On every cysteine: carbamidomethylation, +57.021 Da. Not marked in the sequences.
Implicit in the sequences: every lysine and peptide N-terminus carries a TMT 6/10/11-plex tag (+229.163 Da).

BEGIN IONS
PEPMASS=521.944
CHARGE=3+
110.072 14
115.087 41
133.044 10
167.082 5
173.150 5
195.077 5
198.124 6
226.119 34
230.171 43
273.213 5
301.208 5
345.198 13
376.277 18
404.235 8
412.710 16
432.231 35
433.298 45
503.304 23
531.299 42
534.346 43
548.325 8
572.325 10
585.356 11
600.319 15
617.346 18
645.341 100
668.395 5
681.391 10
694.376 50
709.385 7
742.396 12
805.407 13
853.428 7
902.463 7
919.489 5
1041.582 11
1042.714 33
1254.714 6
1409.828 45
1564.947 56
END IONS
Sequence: DSVNPQCTGK
P(correct): 0.99
Modifications: only the fixed ones; Molecular formula: C59[13C]8H112N16[15N]2O22S; Explained intensity: 63%; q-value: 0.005; Organism: Cupriavidus necator; Measured neutral mass: 1562.810 Da; Residues whose order the peaks leave open: none
Peak identities:
ion	m/z
y1 +K	376.277
y2 +G	433.298
y3 +T	534.346
y4 +C	694.376
y6 +PQ	919.489
b1 +D	345.198
b2 +S	432.231
b3 +V	531.299
b4 +N	645.341
b5 +P	742.396
y5-NH3	805.407
y6-NH3	902.463
b6-NH3	853.428
a2	404.235
a3	503.304
a4	617.346
int PQ-CO	198.124
int PQ	226.119
C(cam) immonium	133.044
whole tag	230.171

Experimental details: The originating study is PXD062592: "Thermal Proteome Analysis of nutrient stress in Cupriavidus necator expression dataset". The analysed material came from Cupriavidus necator H16. Sample details: strain: H16; material: cells. Peptides were generated by digestion with trypsin. Measured on Q Exactive. Peaks come from MaxQuant's processed lists, in which most multiply charged fragments are given as 1+.